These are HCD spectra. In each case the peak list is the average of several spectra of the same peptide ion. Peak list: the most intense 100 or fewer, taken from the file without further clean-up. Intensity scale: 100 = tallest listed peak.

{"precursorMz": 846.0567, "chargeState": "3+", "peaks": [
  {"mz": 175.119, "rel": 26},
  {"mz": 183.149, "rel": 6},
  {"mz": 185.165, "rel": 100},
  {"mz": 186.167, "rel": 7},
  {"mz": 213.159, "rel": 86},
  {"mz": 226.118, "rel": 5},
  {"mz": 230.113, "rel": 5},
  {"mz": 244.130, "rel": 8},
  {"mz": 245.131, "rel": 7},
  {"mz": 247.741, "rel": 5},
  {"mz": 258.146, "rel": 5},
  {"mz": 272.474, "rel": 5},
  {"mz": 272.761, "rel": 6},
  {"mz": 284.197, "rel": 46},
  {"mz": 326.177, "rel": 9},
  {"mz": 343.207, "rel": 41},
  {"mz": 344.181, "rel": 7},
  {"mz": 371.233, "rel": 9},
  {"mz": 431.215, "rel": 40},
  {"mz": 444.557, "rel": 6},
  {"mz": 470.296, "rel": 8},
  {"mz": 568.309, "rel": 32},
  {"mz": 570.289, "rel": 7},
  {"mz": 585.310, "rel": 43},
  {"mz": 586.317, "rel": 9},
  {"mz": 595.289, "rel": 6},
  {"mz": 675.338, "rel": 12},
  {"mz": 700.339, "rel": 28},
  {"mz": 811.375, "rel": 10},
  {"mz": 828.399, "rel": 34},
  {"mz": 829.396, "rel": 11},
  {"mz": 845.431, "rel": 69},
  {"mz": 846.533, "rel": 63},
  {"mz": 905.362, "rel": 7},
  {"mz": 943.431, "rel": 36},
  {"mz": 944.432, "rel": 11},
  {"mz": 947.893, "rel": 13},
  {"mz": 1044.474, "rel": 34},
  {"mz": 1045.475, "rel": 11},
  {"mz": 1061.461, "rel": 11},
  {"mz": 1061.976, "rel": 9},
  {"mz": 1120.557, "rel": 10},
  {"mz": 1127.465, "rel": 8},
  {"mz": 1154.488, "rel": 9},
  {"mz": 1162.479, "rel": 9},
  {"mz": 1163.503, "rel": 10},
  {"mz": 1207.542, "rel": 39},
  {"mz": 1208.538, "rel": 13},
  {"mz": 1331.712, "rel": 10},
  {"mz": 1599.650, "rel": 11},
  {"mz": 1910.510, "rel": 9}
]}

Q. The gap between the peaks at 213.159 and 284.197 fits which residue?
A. Observed 71.038, residue mass 71.037, matched to alanine (A).

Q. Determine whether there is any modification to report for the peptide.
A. Yes, the peptide carries carbamidomethylation on C12 and dioxidation on L13.

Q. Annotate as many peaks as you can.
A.
y1	175.119
a2	185.165
a2 isotope	186.167
b2	213.159
internal-QP	226.118
b3	284.197
y3-NH3	326.177
y3	343.207
y5	585.310
y5 isotope	586.317
y6	700.339
y7-NH3	811.375
y7	828.399
y7 isotope	829.396
y8	943.431
y8 isotope	944.432
y16++	947.893
y9	1044.474
y9 isotope	1045.475
y19++	1061.461
y19++ isotope	1061.976
y21++	1162.479
y10	1207.542
y10 isotope	1208.538
y13	1599.650

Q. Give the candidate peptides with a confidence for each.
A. LVAMGGIGHTSC[+57.0215]L[+31.9898]YTDQDNQPAR (99%)

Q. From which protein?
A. Bifunctional aldehyde-alcohol dehydrogenase AdhE (adhE, P0A9Q7), residues 359 to 381.

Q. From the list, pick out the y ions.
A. y1, y3, y5, y6, y7, y8, y9, y10, y13, y16, y19 and y21.